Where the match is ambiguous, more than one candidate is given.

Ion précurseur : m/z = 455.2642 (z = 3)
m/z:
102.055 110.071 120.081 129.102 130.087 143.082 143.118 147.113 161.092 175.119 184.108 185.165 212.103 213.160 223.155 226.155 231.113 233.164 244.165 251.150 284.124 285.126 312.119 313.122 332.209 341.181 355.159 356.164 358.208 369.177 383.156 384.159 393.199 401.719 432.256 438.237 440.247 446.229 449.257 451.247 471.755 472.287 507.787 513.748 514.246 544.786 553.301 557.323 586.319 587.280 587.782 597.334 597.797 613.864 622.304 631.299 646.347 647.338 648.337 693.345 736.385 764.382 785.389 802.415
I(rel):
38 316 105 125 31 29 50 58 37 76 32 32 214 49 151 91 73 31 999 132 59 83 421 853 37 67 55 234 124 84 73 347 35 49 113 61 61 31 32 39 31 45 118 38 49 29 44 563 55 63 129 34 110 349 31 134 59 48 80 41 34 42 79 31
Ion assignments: 102.055 [imm(E)] | 110.071 [imm(H)] | 175.119 [y1] | 223.155 [a2] | 251.150 [b2] | 332.209 [b3-H2O] | 393.199 [y7-NH3²⁺] | 449.257 [precursor-H2O³⁺] | 451.247 [y8²⁺] | 507.787 [y9²⁺] | 557.323 [y10²⁺] | 613.864 [y11²⁺] | 785.389 [y7-NH3] | 802.415 [y7]
Call: HLVLVPTRESGR
Reliability: 99%
Could also be: -
PTMs: none
Formula: C59H102N20O17
Mass error: -1.8 ppm
Matched intensity: 26%
Bonds covered: 6 of 11
Protein's organism: Akkermansia muciniphila
Order not fixed by the main ion series: P6-G11

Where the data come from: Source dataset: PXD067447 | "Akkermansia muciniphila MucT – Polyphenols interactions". Sample organism: Akkermansia muciniphila ATCC BAA-835. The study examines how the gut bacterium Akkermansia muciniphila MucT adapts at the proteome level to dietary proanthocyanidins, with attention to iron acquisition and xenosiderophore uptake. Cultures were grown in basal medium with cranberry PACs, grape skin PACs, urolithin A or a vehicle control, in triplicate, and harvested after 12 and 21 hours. Experimental condition: strain: MucT (ATCC BAA-835); material: cells; medium: basal medium; treatment: vehicle control; time: 12 h. Protease: trypsin. MS/MS on Orbitrap Exploris 480, fragmentation by HCD.